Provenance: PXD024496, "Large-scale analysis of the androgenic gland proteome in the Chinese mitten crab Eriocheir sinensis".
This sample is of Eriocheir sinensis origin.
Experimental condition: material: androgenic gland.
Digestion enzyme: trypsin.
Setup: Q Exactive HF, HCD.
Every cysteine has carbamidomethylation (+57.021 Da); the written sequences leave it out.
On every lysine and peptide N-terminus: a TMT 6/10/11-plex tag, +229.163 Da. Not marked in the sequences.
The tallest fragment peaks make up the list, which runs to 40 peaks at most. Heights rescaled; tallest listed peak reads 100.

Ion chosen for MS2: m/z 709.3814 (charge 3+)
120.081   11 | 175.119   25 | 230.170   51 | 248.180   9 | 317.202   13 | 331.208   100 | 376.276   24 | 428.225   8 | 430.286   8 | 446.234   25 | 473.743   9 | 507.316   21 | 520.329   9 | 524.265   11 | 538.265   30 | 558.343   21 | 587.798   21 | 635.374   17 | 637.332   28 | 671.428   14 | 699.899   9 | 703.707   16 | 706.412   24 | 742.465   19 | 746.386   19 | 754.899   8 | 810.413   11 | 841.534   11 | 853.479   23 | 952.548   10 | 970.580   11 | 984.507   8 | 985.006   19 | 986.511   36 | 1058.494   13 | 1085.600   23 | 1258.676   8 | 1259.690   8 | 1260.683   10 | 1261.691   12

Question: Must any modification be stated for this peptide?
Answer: Nope.

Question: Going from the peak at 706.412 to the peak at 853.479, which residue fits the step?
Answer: The two peaks differ by 147.067; this matches phenylalanine (F), residue mass 147.068.

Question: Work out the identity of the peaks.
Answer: {"imm(F)": 120.081, "cleaved tag": 230.170, "y1": 376.276, "b6++": 473.743, "y2": 507.316, "b7++": 538.265, "b8++": 587.798, "y3": 635.374, "b9++": 637.332, "precursor-NH3+++": 703.707, "y4": 706.412, "b11++": 746.386, "b12++": 810.413, "y5": 853.479, "y6": 952.548, "b7-NH3": 1058.494}

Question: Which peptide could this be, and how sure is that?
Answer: ESNRTEEVVFAQMK
Match probability: 0.98